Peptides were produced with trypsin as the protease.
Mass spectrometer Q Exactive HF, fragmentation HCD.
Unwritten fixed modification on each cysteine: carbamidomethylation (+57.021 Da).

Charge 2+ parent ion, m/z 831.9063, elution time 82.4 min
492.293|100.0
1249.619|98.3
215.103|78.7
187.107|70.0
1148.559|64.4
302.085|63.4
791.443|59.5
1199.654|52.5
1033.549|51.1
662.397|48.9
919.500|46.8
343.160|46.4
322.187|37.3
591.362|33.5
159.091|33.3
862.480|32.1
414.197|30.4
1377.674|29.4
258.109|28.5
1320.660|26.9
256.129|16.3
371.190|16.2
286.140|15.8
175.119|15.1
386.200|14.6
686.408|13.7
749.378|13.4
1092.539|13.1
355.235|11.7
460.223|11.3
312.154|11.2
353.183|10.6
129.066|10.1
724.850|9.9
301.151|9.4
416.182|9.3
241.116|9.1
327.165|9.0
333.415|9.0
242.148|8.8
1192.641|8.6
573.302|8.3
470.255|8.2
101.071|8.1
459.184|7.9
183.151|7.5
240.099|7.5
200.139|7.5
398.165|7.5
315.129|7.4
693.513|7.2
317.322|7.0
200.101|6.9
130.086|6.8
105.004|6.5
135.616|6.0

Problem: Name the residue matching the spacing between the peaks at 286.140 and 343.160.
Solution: The spacing comes out at 57.020. That corresponds to glycine (G), residue mass 57.021.

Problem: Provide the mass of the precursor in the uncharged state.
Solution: 1661.798 Da, which is the difference m/z − 1.00728 multiplied by 2.

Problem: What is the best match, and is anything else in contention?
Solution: DVAGATDNGAEAVGLFR
Confidence: confident

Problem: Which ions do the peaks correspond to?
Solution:
492.293: y4
1249.619: y12
215.103: b2
187.107: a2
1148.559: y11
791.443: y7
1033.549: y10
662.397: y6
919.500: y9
343.160: b4
322.187: y2
591.362: y5
862.480: y8
414.197: b5
1377.674: y14
258.109: int GAE
1320.660: y13
371.190: int AEAV
286.140: b3
175.119: y1
129.066: int AG
301.151: int AGAT
101.071: int AG-28
240.099: int GAE-18
200.101: int AGA

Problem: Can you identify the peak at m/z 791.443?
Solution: Ion y7 is the peak at m/z 791.443: the last 7 residues (EAVGLFR), charge 1+.